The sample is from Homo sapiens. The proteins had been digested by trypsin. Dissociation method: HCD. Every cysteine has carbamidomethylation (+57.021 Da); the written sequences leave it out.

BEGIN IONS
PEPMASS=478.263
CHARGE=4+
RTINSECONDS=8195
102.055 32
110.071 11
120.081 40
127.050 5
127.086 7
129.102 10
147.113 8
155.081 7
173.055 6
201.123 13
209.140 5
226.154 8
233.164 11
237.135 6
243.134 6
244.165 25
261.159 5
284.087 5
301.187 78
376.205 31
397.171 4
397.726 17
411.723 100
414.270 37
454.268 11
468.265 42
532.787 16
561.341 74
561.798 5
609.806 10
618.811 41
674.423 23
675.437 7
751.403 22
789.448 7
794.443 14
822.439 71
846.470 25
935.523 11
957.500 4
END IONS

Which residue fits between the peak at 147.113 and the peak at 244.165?
It works out to 97.052, which fits proline (P) (residue mass 97.053).

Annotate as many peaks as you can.
102.055 is Imm-E, 110.071 is Imm-H, 120.081 is Imm-F, 127.086 is internal-GP-CO, 129.102 is y1-H2O, 147.113 is y1, 155.081 is internal-GP, 173.055 is internal-GD, 209.140 is a2, 226.154 is y2-H2O, 233.164 is internal-IF-CO, 237.135 is b2, 243.134 is internal-LE, 244.165 is y2, 261.159 is internal-IF, 301.187 is y3, 376.205 is b7++, 411.723 is b8++, 414.270 is y4, 468.265 is b9++, 532.787 is b10++, 561.341 is y5, 609.806 is b12-H2O++, 618.811 is b12++, 674.423 is y6, 751.403 is b7, 789.448 is y7, 794.443 is a8, 822.439 is b8, 846.470 is y8, 935.523 is b9, 957.500 is y9-H2O

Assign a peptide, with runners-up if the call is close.
HVRVMAGALEGDIFIGPK
Estimated probability: 99%
Also possible: nothing close